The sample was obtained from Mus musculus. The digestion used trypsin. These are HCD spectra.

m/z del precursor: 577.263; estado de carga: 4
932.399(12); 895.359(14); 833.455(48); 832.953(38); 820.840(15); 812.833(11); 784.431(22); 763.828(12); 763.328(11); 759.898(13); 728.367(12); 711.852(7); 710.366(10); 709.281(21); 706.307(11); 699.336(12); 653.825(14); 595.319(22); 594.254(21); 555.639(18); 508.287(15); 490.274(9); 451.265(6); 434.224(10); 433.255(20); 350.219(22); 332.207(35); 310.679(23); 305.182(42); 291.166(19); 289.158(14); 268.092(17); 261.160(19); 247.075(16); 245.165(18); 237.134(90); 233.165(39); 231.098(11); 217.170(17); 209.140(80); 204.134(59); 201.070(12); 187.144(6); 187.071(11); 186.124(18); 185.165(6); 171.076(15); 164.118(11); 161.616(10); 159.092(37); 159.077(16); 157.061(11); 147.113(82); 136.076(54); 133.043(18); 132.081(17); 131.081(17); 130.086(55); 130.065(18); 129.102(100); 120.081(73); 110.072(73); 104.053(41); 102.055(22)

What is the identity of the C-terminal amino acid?
K = lysine.

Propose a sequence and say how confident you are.
HVLTGSADNSC(+57.02)RLWDC(+57.02)ETGK
Probability: 0.99

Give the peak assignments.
[(147.113, "y_1"), (204.134, "y_2"), (305.182, "y_3"), (434.224, "y_4"), (594.254, "y_5"), (709.281, "y_6"), (895.359, "y_7"), (706.307, "y_11^2+"), (763.328, "y_12^2+"), (820.840, "y_13^2+"), (237.134, "b_2"), (350.219, "b_3"), (451.265, "b_4"), (508.287, "b_5"), (595.319, "b_6"), (129.102, "y_1-18"), (130.086, "y_1-17"), (186.124, "y_2-18"), (332.207, "b_3-18"), (433.255, "b_4-18"), (490.274, "b_5-18"), (289.158, "b_6-18^2+"), (209.140, "a_2"), (131.081, "int(TG-28)"), (159.077, "int(TG)"), (187.071, "int(AD)"), (231.098, "int(ET)"), (102.055, "imm. E"), (110.072, "imm. H"), (133.043, "imm. C(cam)"), (159.092, "imm. W"), (763.828, "y_12^2+ isotope")]